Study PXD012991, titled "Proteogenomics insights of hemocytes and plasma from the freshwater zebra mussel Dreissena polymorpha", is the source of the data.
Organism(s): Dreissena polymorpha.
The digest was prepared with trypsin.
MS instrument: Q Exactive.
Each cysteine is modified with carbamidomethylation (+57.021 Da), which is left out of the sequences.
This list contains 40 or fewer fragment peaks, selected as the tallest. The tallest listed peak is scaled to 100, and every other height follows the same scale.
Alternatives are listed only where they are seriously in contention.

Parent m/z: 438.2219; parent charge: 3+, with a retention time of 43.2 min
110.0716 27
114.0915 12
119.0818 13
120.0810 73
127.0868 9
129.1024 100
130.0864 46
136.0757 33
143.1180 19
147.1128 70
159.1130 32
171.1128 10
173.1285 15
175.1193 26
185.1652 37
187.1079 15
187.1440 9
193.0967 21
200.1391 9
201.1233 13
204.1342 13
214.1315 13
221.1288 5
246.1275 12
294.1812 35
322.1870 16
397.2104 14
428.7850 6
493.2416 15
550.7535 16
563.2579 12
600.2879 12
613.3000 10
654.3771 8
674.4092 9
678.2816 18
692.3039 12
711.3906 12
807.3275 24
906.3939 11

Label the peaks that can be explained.
147.1128 [y1 +K], 294.1812 [y2 +F], 493.2416 [y8^2+], 550.7535 [y9^2+ +D], 600.2879 [y10^2+ +V], 129.1024 [y1-18], 130.0864 [y1-17], 185.1652 [a2], 120.0810 [immonium F]

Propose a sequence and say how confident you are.
IVDGSRFDEFK
Match confidence: 0.99

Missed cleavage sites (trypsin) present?
The enzyme failed to cut after R6, giving a count of 1.

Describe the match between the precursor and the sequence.
Calculated m/z: 438.2226; error: -1.6 ppm.